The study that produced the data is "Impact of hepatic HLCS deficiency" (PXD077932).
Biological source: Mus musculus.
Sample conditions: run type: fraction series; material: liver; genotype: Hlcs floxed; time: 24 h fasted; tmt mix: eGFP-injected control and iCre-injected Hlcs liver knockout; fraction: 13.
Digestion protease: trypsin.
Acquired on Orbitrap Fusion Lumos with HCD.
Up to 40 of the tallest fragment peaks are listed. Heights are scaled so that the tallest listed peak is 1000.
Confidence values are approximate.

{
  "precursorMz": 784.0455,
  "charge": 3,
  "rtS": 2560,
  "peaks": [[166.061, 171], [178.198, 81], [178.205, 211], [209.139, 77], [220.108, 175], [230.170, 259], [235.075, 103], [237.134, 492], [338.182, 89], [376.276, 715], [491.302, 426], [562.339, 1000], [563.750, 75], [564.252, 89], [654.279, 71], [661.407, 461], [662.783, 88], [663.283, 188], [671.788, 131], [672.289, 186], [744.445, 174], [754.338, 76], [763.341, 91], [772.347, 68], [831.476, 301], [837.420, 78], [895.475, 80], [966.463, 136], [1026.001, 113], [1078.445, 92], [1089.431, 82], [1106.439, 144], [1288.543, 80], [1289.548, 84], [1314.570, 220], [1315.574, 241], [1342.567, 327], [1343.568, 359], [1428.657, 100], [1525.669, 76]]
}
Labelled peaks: 562.339 (y3), 376.276 (y1), 237.134 (b2), 661.407 (y4), 491.302 (y2), 1343.568 (b11 isotope), 1342.567 (b11), 831.476 (y6-CH4SO), 230.170 (tag ion), 1315.574 (a11 isotope), 1314.570 (a11), 672.289 (b11++ isotope), 744.445 (y5-CH4SO), 966.463 (b8), 671.788 (b11++), 235.075 (internal SM[+15.9949]), 338.182 (b3), 564.252 (b9++ isotope), 662.783 (b11-H2O++), 895.475 (y6), 837.420 (b7), 209.139 (a2), 1525.669 (b13-NH3), 563.750 (b9++)
Suggested sequence: VHTVRDEEC[+57.0215]SELSM[+15.9949]VADK[+229.1629] [99%]
Modified residues: carbamidomethylation on C9, oxidation on M14 and a TMT 6/10/11-plex tag on K18
Calculated monoisotopic mass: 2349.1144 Da
Mass error: +0.1 ppm
Share of listed intensity explained: 77%
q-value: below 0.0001
Order not shown by the fragments: V1-H2, V4-E7, S10-E11, S13-M14